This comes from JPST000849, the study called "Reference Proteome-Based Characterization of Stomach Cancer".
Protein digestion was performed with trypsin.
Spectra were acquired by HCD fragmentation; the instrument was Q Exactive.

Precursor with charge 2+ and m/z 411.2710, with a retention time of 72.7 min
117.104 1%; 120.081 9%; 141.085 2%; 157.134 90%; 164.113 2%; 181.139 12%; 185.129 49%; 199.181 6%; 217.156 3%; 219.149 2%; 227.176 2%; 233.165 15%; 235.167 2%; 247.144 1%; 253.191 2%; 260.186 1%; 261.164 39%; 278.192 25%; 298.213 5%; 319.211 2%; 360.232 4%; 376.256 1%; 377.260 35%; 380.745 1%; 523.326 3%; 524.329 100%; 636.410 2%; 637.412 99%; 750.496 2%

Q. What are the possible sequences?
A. ALLFVPR(+6.02)
Reliability: very strong, 98%

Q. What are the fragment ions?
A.
mz,ion
120.081,imm F
157.134,a2
164.113,y1-NH3
181.139,y1
185.129,b2
199.181,LL-CO internal
219.149,FV-CO internal
227.176,LL internal
247.144,FV internal
261.164,y2-NH3
278.192,y2
298.213,b3
319.211,y5++
360.232,y3-NH3
377.260,y3
524.329,y4
637.412,y5
750.496,y6

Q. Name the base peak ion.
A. The ion y4 accounts for m/z 524.329: the last 4 residues (FVPR), charge 1+.

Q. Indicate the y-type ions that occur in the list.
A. y1, y2, y3, y4, y5 and y6.